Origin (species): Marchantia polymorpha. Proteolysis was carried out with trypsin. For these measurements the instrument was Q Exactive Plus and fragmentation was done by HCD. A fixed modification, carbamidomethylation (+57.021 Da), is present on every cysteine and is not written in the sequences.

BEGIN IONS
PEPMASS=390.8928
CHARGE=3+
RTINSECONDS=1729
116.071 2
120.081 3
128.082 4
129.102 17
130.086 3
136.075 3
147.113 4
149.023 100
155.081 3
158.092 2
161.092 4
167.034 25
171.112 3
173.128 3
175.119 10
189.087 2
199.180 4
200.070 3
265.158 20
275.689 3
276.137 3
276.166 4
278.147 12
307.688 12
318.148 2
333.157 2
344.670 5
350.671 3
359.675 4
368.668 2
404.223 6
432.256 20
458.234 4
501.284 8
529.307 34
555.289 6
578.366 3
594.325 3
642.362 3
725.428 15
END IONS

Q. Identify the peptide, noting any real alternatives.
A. LGM[+15.9949]KPVPGVTR
Certainty: very high, 99%

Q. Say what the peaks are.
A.
158.092  y1-NH3
171.112  b2
175.119  y1
265.158  y5++
276.166  y2
318.148  b3
333.157  internal-GM[+15.9949]K
432.256  y4
529.307  y5
578.366  b6-CH4SO
642.362  b6
725.428  y7

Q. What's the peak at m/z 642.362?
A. For m/z 642.362, the assignment is b6: the first 6 residues (LGMKPV), charge 1+.

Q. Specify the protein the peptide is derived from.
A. NAC-A/B domain-containing protein (AXG93_1406s1270, A0A176W222), residues 73 to 83.